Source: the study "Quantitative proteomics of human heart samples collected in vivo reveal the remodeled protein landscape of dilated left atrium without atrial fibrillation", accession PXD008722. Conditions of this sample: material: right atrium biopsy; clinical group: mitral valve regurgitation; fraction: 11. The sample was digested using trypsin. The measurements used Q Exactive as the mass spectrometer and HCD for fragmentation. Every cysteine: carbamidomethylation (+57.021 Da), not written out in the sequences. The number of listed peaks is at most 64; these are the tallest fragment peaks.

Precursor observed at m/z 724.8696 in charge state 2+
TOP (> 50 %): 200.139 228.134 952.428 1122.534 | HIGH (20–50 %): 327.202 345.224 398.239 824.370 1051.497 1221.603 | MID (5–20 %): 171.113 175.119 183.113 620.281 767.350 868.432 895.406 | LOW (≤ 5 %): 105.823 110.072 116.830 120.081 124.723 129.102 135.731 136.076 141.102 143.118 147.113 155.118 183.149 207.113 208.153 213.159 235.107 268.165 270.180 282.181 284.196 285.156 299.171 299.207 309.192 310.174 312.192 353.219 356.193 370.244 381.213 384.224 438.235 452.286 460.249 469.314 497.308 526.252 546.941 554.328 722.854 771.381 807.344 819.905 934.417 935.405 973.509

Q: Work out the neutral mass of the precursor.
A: Applying (m/z − 1.00728) × 2 yields 1447.725 Da.

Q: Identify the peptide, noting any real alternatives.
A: NIVAVGAGFCDGLR [0.99]

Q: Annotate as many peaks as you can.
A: {"120.081": "Imm-F", "143.118": "internal VA-CO", "171.113": "internal VA", "175.119": "y1", "200.139": "a2", "213.159": "internal IV", "228.134": "b2", "270.180": "internal VAV", "284.196": "internal IVA", "285.156": "internal VGAG", "299.171": "internal AVGA", "299.207": "a3", "309.192": "b3-H2O", "310.174": "b3-NH3", "327.202": "b3", "345.224": "y3", "370.244": "a4", "381.213": "b4-NH3", "398.239": "b4", "460.249": "y4", "469.314": "a5", "497.308": "b5", "526.252": "y10^2+", "554.328": "b6", "620.281": "y5", "767.350": "y6", "807.344": "y7-NH3", "824.370": "y7", "895.406": "y8", "934.417": "y9-H2O", "935.405": "y9-NH3", "952.428": "y9", "1051.497": "y10", "1122.534": "y11", "1221.603": "y12"}

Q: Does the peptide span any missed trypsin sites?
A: Count: 0.

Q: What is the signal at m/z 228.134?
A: The ion b2 accounts for m/z 228.134: the first 2 residues (NI), charge 1+.

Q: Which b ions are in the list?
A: b2, b3, b4, b5 and b6.

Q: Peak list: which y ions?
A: y1, y3, y4, y5, y6, y7, y8, y9, y10, y11 and y12.